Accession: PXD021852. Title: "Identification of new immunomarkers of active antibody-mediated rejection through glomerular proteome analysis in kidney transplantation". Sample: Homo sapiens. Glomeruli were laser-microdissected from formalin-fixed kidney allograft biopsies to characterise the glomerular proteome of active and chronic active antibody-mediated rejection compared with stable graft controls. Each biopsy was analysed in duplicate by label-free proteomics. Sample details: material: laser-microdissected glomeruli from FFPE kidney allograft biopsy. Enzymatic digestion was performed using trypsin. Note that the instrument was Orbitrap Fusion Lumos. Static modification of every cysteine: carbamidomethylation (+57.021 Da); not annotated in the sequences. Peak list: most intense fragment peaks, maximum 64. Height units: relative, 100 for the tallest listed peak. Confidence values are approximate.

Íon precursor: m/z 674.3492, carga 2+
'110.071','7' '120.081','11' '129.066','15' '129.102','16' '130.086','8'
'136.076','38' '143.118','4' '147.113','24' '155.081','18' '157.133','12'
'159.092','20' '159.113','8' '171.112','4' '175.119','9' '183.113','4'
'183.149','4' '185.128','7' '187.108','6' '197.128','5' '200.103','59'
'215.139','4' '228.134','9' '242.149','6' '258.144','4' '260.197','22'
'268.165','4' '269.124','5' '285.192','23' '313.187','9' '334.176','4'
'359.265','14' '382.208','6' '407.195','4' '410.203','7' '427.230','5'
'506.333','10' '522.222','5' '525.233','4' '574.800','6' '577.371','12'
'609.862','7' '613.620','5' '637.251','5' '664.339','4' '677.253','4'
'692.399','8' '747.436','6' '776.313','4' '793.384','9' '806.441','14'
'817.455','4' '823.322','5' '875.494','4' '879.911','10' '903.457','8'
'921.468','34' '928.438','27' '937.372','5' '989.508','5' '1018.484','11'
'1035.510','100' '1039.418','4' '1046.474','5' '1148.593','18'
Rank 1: AGALNS(fo)NDAFVLK
Confidence: 90%
Runners-up: nothing close
Elemental formula: C59H94N16O20; Monoisotopic mass: 1346.6830 Da; Error: +0.6 ppm; Matched intensity: 63%; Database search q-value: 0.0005; Order not shown by the fragments: A1-G2
Interpreted peaks: 120.081 (imm F), 129.066 (b2+), 129.102 (y1-H2O+), 130.086 (y1-NH3+), 147.113 (y1+), 157.133 (int AL-CO), 185.128 (int AL), 200.103 (b3+), 228.134 (int LN), 242.149 (int GAL), 260.197 (y2+), 285.192 (a4+), 313.187 (b4+), 359.265 (y3+), 410.203 (b5-NH3+), 427.230 (b5+), 506.333 (y4+), 525.233 (b6-NH3+), 574.800 (y10++), 577.371 (y5+), 692.399 (y6+), 806.441 (y7+), 903.457 (y8-H2O+), 921.468 (y8+), 1018.484 (y9-NH3+), 1035.510 (y9+), 1148.593 (y10+)